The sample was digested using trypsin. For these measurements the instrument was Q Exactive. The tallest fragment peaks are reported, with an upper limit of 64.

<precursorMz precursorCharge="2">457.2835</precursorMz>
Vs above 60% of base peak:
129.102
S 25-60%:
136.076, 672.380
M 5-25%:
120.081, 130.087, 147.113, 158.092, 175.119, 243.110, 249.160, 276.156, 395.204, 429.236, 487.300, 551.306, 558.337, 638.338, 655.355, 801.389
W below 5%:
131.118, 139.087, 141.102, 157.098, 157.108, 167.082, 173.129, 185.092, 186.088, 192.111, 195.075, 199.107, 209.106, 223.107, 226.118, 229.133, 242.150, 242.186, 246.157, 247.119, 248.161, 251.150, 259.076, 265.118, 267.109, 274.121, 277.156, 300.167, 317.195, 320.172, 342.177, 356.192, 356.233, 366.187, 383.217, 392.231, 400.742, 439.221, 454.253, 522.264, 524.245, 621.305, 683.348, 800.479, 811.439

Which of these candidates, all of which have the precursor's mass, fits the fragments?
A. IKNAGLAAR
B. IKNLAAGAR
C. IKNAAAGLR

Choice A (IKNAGLAAR).

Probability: 0.99
Fragment assignments: 175.119 (y1), 246.157 (y2), 317.195 (y3), 487.300 (y5), 558.337 (y6), 672.380 (y7), 800.479 (y8), 400.742 (y8(2+)), 242.186 (b2), 356.233 (b3), 157.108 (y1-H2O), 158.092 (y1-NH3), 229.133 (y2-NH3), 300.167 (y3-NH3), 655.355 (y7-NH3), 392.231 (y8-NH3(2+)), 242.150 (int AGL), 243.110 (int NAG), 356.192 (int NAGL)